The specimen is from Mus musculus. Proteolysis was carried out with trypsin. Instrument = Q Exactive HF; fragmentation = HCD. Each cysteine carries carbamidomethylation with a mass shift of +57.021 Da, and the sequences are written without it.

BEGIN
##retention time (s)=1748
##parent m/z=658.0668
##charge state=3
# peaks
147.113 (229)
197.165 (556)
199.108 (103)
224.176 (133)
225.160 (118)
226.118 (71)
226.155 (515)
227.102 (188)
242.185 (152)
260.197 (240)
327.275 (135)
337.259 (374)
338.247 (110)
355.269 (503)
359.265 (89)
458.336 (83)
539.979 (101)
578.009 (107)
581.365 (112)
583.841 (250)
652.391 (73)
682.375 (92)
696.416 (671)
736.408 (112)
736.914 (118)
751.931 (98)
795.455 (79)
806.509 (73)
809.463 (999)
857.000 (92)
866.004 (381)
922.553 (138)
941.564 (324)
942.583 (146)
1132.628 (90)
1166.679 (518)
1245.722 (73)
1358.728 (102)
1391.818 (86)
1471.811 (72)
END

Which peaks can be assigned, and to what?
147.113  y1
199.108  int. PE-CO
224.176  b2-H2O
225.160  b2-NH3
226.118  int. PQ
226.155  int. PK
227.102  int. PE
242.185  b2
260.197  y2
327.275  a3
337.259  b3-H2O
338.247  b3-NH3
355.269  b3
359.265  y3
458.336  y4
539.979  y14+++
581.365  b5
583.841  y10++
652.391  p-NH3+++
682.375  int. PKEEVV
696.416  y12++
751.931  y13-H2O++
806.509  b7
809.463  y14++
857.000  b15++
866.004  y15++
922.553  y16++
941.564  y8
1166.679  y10
1391.818  y12

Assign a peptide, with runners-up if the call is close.
KLLPEPKPQPKEEVVLK
Estimated probability: 99%